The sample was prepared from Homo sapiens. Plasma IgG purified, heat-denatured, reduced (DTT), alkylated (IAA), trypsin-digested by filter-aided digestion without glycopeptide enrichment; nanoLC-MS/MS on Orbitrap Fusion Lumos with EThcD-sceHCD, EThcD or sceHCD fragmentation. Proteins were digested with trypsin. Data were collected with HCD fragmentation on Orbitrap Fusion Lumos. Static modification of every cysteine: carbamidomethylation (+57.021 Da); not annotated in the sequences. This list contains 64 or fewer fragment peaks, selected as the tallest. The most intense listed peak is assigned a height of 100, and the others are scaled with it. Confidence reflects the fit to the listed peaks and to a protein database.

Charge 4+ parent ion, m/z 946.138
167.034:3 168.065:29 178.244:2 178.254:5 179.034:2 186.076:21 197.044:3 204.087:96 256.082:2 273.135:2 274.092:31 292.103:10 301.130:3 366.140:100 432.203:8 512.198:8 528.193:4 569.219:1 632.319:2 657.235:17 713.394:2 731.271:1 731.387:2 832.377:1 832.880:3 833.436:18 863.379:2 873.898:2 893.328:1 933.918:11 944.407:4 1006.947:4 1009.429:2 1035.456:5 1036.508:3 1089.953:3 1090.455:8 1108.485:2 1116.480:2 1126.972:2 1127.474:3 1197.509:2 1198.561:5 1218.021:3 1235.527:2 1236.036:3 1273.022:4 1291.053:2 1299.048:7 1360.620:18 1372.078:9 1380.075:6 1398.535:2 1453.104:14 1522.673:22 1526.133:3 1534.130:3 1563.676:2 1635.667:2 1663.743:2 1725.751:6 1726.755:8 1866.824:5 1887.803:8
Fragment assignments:
- y(3), 432.203
- y(5), 632.319
- y(6), 731.387
- b(2), 301.130
- b(10)-NH3, 1116.480
- a(2), 273.135
- HexNAc-2H2O, 168.065
- HexNAc-H2O, 186.076
- HexNAc, 204.087
- HexHexNAc, 366.140
- HexHexNAcFuc, 512.198
- Hex2HexNAc, 528.193
- Y0 2+, 832.377
- Y1 2+, 933.918
- Y1+Fuc 2+, 1006.947
- Y2 2+, 1035.456
- Y2+Fuc 2+, 1108.485
- Y4 2+, 1197.509
- Y0, 1663.743
- Y1, 1866.824
- Y0 2+ isotope, 832.880
Candidates:
#1 HYTNSSQDVTVPCR carrying about 2118 Da of N-glycan of unsettled composition 90%
Observed mass: 3780.523 Da